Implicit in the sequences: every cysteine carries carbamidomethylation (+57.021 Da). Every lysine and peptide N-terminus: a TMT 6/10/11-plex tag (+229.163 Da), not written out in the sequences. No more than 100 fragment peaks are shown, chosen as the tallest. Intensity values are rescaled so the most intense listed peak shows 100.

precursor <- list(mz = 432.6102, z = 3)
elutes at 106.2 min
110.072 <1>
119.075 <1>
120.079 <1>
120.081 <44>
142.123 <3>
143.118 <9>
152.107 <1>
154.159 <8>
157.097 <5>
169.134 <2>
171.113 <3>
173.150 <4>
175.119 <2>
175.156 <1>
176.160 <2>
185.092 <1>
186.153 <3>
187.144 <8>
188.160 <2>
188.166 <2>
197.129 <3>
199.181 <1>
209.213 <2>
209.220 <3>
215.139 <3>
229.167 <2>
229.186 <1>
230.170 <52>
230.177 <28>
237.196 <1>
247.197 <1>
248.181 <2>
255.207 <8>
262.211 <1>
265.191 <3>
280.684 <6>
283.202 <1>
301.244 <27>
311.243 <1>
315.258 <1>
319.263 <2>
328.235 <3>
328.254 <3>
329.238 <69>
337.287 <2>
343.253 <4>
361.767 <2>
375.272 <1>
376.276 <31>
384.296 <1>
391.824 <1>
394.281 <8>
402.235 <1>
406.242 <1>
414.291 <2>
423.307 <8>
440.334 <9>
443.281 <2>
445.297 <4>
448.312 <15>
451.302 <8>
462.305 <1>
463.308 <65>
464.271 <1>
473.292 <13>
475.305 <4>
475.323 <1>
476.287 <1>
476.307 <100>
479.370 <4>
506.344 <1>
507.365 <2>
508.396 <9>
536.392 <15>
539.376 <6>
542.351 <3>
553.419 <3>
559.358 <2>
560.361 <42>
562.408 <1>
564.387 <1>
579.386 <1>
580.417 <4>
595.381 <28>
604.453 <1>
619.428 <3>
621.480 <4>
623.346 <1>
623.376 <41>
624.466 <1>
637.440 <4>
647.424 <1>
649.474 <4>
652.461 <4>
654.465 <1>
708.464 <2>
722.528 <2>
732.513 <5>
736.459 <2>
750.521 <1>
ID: VFFLPSK 0.98
Chemical formula: C59[13C]8H104N10[15N]2O13; Calculated mass: 1294.8055 Da; Error: +2.5 ppm; Backbone bonds with an ion: 6 of 6; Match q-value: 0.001; Protein: Plexin-B2 (PLXNB2, O15031); Position in protein: 1284-1290; Organism: Homo sapiens
Identified fragments: 120.08 [imm F], 157.10 [int. PS-CO], 185.09 [int. PS], 230.17 [intact tag], 280.68 [y3++], 301.24 [a1], 329.24 [b1], 376.28 [y1], 445.30 [y2-H2O], 448.31 [a2], 463.31 [y2], 476.31 [b2], 542.35 [y3-H2O], 560.36 [y3], 595.38 [a3], 623.38 [b3], 708.46 [a4], 736.46 [b4]

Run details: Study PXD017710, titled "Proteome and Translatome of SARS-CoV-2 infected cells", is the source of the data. The sample was prepared from Homo sapiens. Conditions of this sample: run type: fraction series; material: cells; fraction: 8. The protein sample was treated with trypsin for digestion. The peptide ions were fragmented by HCD; the mass spectrometer was Q Exactive HF.